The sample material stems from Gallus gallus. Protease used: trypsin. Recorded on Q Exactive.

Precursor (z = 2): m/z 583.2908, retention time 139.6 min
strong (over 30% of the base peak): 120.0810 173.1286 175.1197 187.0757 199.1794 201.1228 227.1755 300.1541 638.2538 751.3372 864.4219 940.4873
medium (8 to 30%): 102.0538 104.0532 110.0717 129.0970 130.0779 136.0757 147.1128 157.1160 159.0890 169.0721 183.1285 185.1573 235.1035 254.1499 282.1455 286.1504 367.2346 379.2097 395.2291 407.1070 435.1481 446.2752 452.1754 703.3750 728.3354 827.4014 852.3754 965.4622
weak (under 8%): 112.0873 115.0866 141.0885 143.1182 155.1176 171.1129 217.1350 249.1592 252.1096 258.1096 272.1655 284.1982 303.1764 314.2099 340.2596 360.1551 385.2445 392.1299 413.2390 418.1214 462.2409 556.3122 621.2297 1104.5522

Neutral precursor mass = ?
The m/z less the proton mass (1.00728), all multiplied by 2, is 1164.567 Da.

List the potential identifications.
SLLC[+45.9877]EQWLK
Posterior probability: 0.95
Alternative assignments: none close

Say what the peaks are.
ion	m/z
y1	147.1128
y3	446.2752
y5	703.3750
y6	852.3754
y7	965.4622
b2	201.1228
b3	314.2099
a2	173.1286
imm. E	102.0538
imm. W	159.0890

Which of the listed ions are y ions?
y1, y3, y5, y6 and y7.

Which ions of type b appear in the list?
b2 and b3.

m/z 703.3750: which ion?
For m/z 703.3750, the assignment is y5: the last 5 residues (EQWLK), charge 1+.

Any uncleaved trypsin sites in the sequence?
Missed cleavages: none.